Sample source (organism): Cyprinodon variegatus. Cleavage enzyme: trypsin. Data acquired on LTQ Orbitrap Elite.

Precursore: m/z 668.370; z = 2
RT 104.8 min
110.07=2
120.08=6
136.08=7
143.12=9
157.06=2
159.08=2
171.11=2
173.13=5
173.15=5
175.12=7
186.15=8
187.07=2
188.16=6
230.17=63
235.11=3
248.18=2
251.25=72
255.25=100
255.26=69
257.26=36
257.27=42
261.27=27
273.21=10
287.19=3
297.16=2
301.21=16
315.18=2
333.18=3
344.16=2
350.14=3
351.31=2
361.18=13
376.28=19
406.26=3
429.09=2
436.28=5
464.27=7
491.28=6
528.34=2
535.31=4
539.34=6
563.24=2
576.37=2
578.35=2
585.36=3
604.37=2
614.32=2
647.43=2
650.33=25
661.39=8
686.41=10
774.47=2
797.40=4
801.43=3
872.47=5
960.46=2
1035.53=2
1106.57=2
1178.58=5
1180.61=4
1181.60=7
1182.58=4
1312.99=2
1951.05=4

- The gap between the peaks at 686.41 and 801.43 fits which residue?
  Delta = 115.02; match: aspartate (D) (residue mass 115.03).

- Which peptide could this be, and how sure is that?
  1. [TMT6plex]-AYADFYK[TMT6plex], 99%

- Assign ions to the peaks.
  y_1: 376.28
y_2: 539.34
y_3: 686.41
y_4: 801.43
y_5: 872.47
y_6: 1035.53
b_1: 301.21
b_2: 464.27
b_3: 535.31
b_4: 650.33
b_5: 797.40
b_6: 960.46
a_1: 273.21
a_2: 436.28
immonium F: 120.08
immonium Y: 136.08
cleaved tag: 230.17

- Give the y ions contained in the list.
  y1, y2, y3, y4, y5 and y6.

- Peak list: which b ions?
  b1, b2, b3, b4, b5 and b6.

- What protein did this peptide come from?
  Cytochrome c oxidase subunit 6C (A0A3Q2DUV9), residues 45 to 51.

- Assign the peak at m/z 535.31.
  The peak at m/z 535.31 is assigned to b_3, which represents the first 3 residues (AYA), charge 1+.